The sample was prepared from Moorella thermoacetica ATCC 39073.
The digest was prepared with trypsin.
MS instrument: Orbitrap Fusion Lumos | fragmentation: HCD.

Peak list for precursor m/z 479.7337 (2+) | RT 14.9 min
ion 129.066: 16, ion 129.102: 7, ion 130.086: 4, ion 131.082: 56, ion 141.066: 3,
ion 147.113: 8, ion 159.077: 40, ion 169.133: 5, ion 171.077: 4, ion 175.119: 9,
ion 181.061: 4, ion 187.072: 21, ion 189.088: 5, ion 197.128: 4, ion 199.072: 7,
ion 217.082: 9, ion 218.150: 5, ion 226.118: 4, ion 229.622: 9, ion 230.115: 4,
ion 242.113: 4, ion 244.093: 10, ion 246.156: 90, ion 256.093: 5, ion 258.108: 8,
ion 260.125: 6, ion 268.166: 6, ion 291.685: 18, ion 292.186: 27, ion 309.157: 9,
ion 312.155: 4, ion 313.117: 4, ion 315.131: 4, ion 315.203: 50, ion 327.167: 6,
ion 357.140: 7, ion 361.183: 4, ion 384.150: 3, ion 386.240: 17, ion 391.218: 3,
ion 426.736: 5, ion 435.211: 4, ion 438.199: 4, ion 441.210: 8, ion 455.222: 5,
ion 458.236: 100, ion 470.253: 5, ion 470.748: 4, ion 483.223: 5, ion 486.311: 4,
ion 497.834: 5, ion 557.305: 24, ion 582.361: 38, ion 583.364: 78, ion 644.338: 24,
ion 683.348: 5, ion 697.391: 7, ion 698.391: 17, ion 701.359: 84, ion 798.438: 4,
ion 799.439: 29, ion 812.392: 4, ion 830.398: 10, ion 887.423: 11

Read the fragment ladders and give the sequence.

Precursor at m/z 479.7337 and 2+, hence neutral mass 957.453 Da.

Start at 19.018 (water plus a proton) and follow the y series from the C-terminus:
y1 175.119: +156.101 = R
y2 246.156: +71.037 = A
y3 361.183: +115.027 = D
y4 458.236: +97.053 = P
y5 557.305: +99.069 = V
y6 644.338: +87.033 = S
y7 701.359: +57.021 = G
y8 830.398: +129.039 = E
y9 887.423: +57.025 = G
From the last y ion to the whole peptide (MH+): 71.04 = A

b ladder, read from the N-terminal end, beginning with a proton (1.007):
b? 129.066: +128.059 = a gap, perhaps Q, or A + G
b? 258.108: +129.042 = E
b? 315.131: +57.023 = G

AGEGSVPDAR is the matched peptide, and its calculated mass is 957.452 Da.

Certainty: secure
Peaks accounted for:
y(1) 175.119
y(2) 246.156
y(3) 361.183
y(4) 458.236
y(5) 557.305
y(6) 644.338
y(7) 701.359
y(8) 830.398
y(9) 887.423
b(2) 129.066
b(3) 258.108
b(4) 315.131
y(4)-NH3 441.210
y(7)-H2O 683.348
y(8)-H2O 812.392
y(9)-H2O++ 435.211
b(5)-H2O 384.150
b(6)-H2O 483.223
a(3) 230.115
GE-CO internal 159.077
VP-CO internal 169.133
GE internal 187.072
VP internal 197.128
GEG internal 244.093
VPD internal 312.155